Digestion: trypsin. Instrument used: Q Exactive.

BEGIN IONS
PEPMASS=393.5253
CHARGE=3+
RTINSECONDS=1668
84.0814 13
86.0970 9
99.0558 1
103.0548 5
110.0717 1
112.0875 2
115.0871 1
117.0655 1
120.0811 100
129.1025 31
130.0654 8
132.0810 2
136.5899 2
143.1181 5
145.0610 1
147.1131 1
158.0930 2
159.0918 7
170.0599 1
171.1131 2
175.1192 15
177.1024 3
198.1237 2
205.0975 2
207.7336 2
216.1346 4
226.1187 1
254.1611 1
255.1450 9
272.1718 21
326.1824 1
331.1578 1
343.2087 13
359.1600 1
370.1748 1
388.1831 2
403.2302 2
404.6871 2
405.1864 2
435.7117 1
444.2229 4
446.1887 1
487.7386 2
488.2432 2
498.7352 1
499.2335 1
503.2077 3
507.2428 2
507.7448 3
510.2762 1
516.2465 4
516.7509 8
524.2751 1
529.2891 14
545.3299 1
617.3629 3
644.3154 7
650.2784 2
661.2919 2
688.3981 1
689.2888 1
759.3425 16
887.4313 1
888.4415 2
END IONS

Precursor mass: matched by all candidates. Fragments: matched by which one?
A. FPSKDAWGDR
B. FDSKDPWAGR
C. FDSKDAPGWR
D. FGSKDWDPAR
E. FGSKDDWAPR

Choice E (FGSKDDWAPR).

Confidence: 99%
Fragment annotation:
84.0814: imm. K-NH3
112.0875: imm. R-NH3
117.0655: internal GS-CO
120.0811: imm. F
136.5899: y2 2+
145.0610: internal GS
158.0930: y1-NH3
159.0918: imm. W
175.1192: y1
177.1024: a2
198.1237: internal SK-H2O
205.0975: b2
216.1346: internal SK
254.1611: y2-H2O
255.1450: y2-NH3
272.1718: y2
326.1824: y3-NH3
343.2087: y3
388.1831: internal GSKD
435.7117: y7-NH3 2+
444.2229: y7 2+
446.1887: internal SKDD
487.7386: y8 2+
488.2432: y8 2+ isotope
507.2428: y9-H2O 2+
516.2465: y9 2+
529.2891: y4
644.3154: y5
650.2784: b6
759.3425: y6
887.4313: y7